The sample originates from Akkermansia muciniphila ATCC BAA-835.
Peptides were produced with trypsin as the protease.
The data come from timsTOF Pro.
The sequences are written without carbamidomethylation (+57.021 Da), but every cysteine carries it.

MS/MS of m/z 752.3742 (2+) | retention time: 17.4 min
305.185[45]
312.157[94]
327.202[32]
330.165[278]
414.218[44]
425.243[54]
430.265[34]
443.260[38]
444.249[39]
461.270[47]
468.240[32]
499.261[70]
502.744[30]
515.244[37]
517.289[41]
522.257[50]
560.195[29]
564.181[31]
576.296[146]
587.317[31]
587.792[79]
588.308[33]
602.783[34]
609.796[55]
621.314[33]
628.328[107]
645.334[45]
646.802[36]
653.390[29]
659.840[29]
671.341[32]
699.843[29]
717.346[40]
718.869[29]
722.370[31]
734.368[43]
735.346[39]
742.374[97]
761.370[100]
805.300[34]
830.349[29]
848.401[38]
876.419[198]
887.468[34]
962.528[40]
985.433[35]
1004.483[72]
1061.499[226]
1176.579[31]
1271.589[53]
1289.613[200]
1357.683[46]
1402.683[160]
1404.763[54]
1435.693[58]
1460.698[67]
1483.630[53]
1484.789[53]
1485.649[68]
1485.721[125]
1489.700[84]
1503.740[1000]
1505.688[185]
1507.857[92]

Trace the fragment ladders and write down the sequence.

For precursor m/z 752.3742 and charge 2+: neutral mass 1502.734 Da.

From the C-terminus, the y series, with water plus one proton (19.018) as its origin:
y(n) 305.185: +286.167 = an open gap
y(n) 461.270: +156.085 = maybe R, or G + V; order not shown
y(n) 576.296: +115.026 = D
y(n) 876.419: +300.123 = maybe H + Y, or N + W; order not shown
y(n) 1004.483: +128.064 = Q
y(n) 1061.499: +57.016 = G
y(n) 1289.613: +228.114 = maybe D + L/I, or E + V; order not shown
y(n) 1402.683: +113.070 = L/I
Whole peptide (MH+) minus the last y ion: 101.06 = T

Stepping through the b ions from the N-terminus, beginning from a proton (1.007):
b(n) 330.165: +329.158 = an open gap
b(n) 628.328: +298.163 = an open gap
b(n) 742.374: +114.046 = N

Joining the ladders at b 330.165 and y 1289.613: 115.03 = D
Joining the ladders at b 330.165 and y 1061.499: 113.08 = L/I
Joining the ladders at b 742.374 and y 576.296: 186.08 = W

Result: TLDLGQNWD<gap 156.085><gap 286.167>, incomplete where a mass is shown. L is written for L/I.

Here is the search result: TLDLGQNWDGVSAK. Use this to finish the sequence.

156.085: GV, 156.090 by calculation
286.167: SAK, 286.164 by calculation
Whole peptide: calculated 1502.737 Da, measured 1502.734.

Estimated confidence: 0.99
Fragment matches: y3 305.185, y5 461.270, y6 576.296, y8 876.419, y9 1004.483, y9^2+ 502.744, y10 1061.499, y11^2+ 587.792, y12 1289.613, y13 1402.683, b3 330.165, b6 628.328, b7 742.374, y5-H2O 443.260, y5-NH3 444.249, y10-H2O^2+ 522.257, y12-H2O 1271.589, b3-H2O 312.157, b4-H2O 425.243, p 1503.740